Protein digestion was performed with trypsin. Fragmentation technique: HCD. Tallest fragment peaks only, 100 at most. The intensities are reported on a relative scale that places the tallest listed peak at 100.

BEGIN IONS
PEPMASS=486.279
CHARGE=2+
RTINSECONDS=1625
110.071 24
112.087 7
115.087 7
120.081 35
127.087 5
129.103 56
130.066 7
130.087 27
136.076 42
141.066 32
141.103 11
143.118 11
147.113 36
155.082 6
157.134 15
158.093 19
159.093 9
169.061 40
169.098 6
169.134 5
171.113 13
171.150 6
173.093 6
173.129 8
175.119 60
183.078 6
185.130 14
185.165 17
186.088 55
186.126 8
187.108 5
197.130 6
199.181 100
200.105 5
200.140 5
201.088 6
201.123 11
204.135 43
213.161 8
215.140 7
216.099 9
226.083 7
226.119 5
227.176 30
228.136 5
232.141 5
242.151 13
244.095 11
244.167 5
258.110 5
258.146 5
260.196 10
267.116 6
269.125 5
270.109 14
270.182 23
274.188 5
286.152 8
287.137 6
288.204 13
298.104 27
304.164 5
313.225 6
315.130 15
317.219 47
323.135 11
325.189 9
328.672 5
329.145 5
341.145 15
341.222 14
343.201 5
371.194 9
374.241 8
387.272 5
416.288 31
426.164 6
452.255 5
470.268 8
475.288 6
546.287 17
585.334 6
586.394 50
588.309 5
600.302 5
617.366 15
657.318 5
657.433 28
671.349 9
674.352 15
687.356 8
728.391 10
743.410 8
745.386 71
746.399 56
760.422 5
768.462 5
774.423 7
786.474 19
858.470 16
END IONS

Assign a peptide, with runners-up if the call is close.
ANEAGIVLGK, probability 99%

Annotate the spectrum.
y1-H2O = 129.103, y1-NH3 = 130.087, y1 = 147.113, a2 = 158.093, b2-NH3 = 169.061, b2 = 186.088, y2-H2O = 186.126, y2-NH3 = 187.108, y2 = 204.135, internal AGI = 242.151, internal EAG = 258.110, internal GIV = 270.182, a3 = 287.137, b3-NH3 = 298.104, b3 = 315.130, y3 = 317.219, internal AGIV = 341.222, internal EAGI = 371.194, y4 = 416.288, b5-NH3 = 426.164, y6 = 586.394, y7 = 657.433, y8-H2O = 768.462, y8 = 786.474

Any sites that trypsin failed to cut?
No site was missed.

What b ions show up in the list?
b2 and b3.